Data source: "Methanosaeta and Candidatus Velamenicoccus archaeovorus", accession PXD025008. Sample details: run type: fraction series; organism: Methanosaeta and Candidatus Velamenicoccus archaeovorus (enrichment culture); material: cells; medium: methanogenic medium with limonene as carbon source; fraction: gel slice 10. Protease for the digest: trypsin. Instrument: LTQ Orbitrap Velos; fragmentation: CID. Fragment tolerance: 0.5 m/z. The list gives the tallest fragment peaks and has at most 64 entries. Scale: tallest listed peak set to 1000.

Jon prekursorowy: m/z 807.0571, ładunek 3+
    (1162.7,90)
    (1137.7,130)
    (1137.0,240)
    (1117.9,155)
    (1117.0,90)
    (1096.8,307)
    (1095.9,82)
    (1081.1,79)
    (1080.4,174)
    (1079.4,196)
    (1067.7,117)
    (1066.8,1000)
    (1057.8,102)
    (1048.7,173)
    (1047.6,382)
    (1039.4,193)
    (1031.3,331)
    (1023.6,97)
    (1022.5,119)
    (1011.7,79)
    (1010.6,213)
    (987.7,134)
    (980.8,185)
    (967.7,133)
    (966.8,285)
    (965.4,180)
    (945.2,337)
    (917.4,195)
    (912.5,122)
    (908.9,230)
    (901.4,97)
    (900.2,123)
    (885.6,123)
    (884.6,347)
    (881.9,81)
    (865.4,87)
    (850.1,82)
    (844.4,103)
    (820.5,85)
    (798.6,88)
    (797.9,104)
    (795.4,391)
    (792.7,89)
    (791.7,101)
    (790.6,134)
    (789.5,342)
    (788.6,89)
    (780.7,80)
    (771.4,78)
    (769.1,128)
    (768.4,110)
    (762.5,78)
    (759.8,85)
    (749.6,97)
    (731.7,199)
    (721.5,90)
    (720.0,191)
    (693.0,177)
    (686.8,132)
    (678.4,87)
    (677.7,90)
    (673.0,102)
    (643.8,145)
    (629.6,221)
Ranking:
1) WTATASDADKDPLYYQFWLK (confidence 99%)
Mods: none
Theoretical neutral mass: 2418.1532 Da
Mass error: -1.5 ppm
Residues whose order the peaks leave open: W1-T2, S6-D7, A8-D11, P12-Y14, Q16-F17, W18-K20
Ion assignments: 721.5 [y5], 768.4 [b14²⁺], 844.4 [y13²⁺], 850.1 [b15²⁺], 884.6 [y6], 885.6 [y6 13C], 945.2 [y15²⁺], 980.8 [y16²⁺], 987.7 [b17²⁺], 1031.3 [y17²⁺], 1047.6 [y7 or b10], 1066.8 [y18²⁺], 1162.7 [b11]